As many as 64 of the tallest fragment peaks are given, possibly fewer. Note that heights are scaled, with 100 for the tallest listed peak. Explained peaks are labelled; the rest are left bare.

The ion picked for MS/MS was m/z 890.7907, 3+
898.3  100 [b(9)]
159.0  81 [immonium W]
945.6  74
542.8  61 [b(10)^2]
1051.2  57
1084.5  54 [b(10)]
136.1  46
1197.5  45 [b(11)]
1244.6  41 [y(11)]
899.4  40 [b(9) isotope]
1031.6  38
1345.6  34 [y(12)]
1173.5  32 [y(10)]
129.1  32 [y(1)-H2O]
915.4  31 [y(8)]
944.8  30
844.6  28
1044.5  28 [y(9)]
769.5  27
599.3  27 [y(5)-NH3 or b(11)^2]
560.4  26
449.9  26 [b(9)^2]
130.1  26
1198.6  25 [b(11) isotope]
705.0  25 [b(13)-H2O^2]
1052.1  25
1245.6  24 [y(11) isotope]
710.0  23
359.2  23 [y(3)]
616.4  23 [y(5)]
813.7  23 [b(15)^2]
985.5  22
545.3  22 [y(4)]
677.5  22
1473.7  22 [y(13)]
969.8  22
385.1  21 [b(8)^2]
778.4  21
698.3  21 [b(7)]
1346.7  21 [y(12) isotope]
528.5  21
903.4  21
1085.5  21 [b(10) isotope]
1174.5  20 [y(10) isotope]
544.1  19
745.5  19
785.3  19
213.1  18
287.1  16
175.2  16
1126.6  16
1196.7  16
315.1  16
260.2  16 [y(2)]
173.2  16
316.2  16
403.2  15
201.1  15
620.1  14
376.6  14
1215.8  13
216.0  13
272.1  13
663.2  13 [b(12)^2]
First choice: PTRGQSAAEWLQTAEEADIAWVLK
P(correct): 99%
Modifications: none; Explained intensity: 54%; Backbone bonds with an ion: 14 of 23; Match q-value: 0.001; Precursor neutral mass: 2669.350 Da; Termini: one end was not made by the enzyme

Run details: The proteins were cleaved with trypsin. Recorded with HCD fragmentation (instrument: Orbitrap Fusion). MS2 resolution: low (0.5 m/z tolerance).